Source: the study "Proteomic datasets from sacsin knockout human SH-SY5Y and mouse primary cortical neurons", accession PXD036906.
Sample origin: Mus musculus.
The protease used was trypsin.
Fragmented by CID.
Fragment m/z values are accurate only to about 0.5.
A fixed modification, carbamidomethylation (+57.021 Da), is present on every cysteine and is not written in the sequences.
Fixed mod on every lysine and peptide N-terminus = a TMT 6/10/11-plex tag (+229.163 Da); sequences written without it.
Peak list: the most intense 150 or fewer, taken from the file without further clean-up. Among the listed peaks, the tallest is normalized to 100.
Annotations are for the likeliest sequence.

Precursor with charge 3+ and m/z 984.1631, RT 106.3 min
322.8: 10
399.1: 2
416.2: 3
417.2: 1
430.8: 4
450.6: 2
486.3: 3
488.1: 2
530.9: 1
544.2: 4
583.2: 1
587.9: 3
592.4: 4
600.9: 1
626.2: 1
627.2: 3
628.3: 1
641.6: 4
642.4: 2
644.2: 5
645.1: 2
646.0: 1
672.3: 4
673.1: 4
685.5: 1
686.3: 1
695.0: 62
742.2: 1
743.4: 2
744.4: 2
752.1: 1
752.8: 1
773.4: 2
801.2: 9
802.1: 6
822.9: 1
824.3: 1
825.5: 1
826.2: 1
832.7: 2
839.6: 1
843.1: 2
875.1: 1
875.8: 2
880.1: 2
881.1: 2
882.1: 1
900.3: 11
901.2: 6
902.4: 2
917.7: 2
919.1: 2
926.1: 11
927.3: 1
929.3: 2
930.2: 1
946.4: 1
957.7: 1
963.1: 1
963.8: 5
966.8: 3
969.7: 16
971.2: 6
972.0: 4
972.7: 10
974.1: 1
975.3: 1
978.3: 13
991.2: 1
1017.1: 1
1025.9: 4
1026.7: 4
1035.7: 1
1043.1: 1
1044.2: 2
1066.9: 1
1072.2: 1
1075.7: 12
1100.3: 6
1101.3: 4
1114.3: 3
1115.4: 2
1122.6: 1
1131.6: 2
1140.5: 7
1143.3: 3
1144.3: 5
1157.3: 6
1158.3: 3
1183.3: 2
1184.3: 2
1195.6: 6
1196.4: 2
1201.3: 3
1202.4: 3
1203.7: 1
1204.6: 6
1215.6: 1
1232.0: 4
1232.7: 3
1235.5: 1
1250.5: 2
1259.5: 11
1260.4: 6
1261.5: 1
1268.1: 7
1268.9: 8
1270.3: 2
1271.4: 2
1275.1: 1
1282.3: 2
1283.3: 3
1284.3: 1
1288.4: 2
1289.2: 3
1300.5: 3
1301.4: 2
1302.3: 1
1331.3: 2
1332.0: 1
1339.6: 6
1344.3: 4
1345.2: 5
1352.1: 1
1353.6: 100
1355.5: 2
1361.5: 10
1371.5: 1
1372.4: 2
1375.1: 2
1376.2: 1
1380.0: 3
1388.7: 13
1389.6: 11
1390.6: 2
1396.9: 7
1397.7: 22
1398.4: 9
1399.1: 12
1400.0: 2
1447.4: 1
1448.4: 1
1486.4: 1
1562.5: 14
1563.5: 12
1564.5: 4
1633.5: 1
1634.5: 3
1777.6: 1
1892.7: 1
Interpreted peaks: 488.1 y4, 322.8 y5²⁺, 695.0 y12²⁺, 926.1 y16²⁺, 1025.9 y18²⁺, 1075.7 y19²⁺, 1268.1 y22²⁺, 416.2 b1, 544.2 b2, 672.3 b3, 801.2 b4, 900.3 b5, 1100.3 b7, 1201.3 b8, 1300.5 b9, 1562.5 b11, 1232.0 b19²⁺, 1288.4 b20²⁺, 1353.6 b21²⁺, 627.2 y5-NH3, 1157.3 y10-NH3, 972.7 b15-H2O²⁺ or b15-NH3²⁺, 1259.5 y22-NH3²⁺ or y22-H2O²⁺, 1388.7 b22²⁺ or y12, 978.3 p-H2O³⁺, 417.2 b1 M+1, 628.3 y5-NH3 M+1, 802.1 b4 M+1, 901.2 b5 M+1, 1101.3 b7 M+1, 1158.3 y10-NH3 M+1, 1301.4 b9 M+1, 1563.5 b11 M+1
ID: WQQEVAETVFDTINAETDRLEAR [confident]
Chemical formula: C125[13C]4H201N34[15N]O44; Calculated mass: 2949.4671 Da; Error: +0.1 ppm; Share of listed intensity explained: 52%; Cleavages seen: 13 of 22; Protein: Beta-adrenergic receptor kinase 1 (Grk2, Q99MK8); Location: 517-539; Taxon: Mus musculus; Observed mass: 2949.467 Da; Stretches of unproven order: A6-E7, F10-D11, T12-D18, A22-R23